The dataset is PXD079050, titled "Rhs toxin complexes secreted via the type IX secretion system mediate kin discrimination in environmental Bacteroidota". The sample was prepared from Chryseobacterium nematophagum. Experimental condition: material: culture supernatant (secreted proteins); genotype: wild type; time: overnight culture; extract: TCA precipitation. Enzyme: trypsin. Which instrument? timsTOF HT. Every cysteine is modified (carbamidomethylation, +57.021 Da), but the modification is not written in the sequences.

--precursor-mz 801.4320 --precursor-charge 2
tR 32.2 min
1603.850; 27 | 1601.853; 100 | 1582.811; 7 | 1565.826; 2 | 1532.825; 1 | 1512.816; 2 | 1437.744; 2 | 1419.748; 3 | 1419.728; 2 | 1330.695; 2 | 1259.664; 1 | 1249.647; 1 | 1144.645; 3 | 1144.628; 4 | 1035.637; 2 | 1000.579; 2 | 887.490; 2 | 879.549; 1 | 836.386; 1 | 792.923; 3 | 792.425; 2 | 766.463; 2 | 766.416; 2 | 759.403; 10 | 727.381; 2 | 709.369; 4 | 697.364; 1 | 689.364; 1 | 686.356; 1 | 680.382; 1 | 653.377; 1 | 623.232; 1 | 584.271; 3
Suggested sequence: ALSADGSLKPNQTTAK
Confidence: probable
Other contenders: none
Modified residues: none | Calculated mass: 1600.8420 Da | Error: +4.6 ppm | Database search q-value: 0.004 | Species: Chryseobacterium nematophagum | Neutral mass: 1600.849 Da
Assigned peaks: {"759.403": "y7", "887.490": "y8", "1000.579": "y9", "1144.628": "y11", "1259.664": "y12", "1330.695": "y13", "709.369": "y14(2+)", "1512.816": "y15-18", "584.271": "b7-18", "697.364": "b8-18", "1437.744": "b15-18", "792.425": "p-18(2+)", "792.923": "p-17(2+)", "1601.853": "p"}